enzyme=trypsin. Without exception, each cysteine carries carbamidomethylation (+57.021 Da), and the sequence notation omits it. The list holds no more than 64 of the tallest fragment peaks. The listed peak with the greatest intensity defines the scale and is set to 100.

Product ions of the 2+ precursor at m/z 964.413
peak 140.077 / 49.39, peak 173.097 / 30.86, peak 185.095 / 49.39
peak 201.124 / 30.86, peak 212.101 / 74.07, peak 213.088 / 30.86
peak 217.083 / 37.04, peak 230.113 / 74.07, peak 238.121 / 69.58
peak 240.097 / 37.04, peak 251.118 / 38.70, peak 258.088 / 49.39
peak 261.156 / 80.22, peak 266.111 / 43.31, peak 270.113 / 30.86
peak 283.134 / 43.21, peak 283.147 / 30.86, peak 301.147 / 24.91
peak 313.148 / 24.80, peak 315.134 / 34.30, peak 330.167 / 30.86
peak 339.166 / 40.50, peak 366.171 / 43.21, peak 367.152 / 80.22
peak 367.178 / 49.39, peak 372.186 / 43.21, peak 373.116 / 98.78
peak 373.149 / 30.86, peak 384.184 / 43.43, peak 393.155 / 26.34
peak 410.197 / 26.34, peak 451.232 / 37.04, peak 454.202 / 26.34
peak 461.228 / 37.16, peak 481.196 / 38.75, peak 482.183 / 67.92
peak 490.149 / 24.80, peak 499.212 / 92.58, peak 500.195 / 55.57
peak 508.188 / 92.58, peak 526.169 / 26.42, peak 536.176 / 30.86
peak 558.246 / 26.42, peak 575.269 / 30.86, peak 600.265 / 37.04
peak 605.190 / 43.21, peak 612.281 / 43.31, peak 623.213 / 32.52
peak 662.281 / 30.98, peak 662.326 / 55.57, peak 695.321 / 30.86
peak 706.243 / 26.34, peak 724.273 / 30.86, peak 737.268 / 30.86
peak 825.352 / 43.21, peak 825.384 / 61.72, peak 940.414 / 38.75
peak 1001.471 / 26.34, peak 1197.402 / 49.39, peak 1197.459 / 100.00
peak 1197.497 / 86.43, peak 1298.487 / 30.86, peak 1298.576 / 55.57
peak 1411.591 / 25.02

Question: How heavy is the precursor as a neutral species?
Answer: Subtract 1.00728 from the m/z and multiply the result by 2: 1926.811 Da.

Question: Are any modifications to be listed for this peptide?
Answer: No, none to report.

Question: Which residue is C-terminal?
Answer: Lysine (K).

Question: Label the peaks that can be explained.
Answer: [(373.116, "PCD internal"), (499.212, "b5-H2O"), (1197.497, "y10"), (261.156, "y2"), (212.101, "b2-H2O"), (230.113, "b2"), (825.384, "y7"), (500.195, "b5-NH3"), (384.184, "b4-H2O"), (372.186, "y3-H2O"), (940.414, "y8"), (461.228, "y4"), (623.213, "PCDYS internal"), (213.088, "b2-NH3"), (330.167, "TDI internal"), (536.176, "PCDY internal"), (575.269, "y5"), (558.246, "y5-NH3"), (1411.591, "y12"), (301.147, "b3")]

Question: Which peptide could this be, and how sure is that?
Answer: QTATDITPCDYSNAENK
Match probability: 99%

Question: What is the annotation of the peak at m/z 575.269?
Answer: m/z 575.269 is identified as y5, representing the last 5 residues (NAENK), charge 1+.